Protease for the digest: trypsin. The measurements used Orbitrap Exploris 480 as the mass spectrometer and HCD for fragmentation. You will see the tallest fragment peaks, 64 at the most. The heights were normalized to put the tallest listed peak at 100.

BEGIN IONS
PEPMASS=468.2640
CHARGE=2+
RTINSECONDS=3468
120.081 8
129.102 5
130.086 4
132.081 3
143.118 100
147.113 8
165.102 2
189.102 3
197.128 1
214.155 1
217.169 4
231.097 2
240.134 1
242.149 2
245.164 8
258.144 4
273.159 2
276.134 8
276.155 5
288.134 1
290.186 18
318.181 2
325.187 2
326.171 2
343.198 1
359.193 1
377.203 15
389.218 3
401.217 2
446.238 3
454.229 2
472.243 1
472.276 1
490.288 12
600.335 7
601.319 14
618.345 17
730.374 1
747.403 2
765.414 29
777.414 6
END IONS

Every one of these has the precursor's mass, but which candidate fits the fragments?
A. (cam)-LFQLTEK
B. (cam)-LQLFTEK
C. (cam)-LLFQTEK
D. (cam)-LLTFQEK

Option A: (cam)-LFQLTEK. Per candidate, the matched b and y ions number 8 for A, 4 for B, 4 for C and 3 for D.

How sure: fairly confident
Identified fragments: imm(F) = 120.081 | y1-H2O = 129.102 | y1-NH3 = 130.086 | a1 = 143.118 | y1 = 147.113 | internal QL-CO = 214.155 | internal TE = 231.097 | internal QL = 242.149 | y2-H2O = 258.144 | internal FQ = 276.134 | y2 = 276.155 | a2 = 290.186 | b2 = 318.181 | internal QLT-H2O = 325.187 | internal QLT = 343.198 | y3-H2O = 359.193 | y3 = 377.203 | internal FQL = 389.218 | b3 = 446.238 | internal QLTE = 472.243 | y4-H2O = 472.276 | y4 = 490.288 | y5-H2O = 600.335 | y5-NH3 = 601.319 | y5 = 618.345 | y6-H2O = 747.403 | y6 = 765.414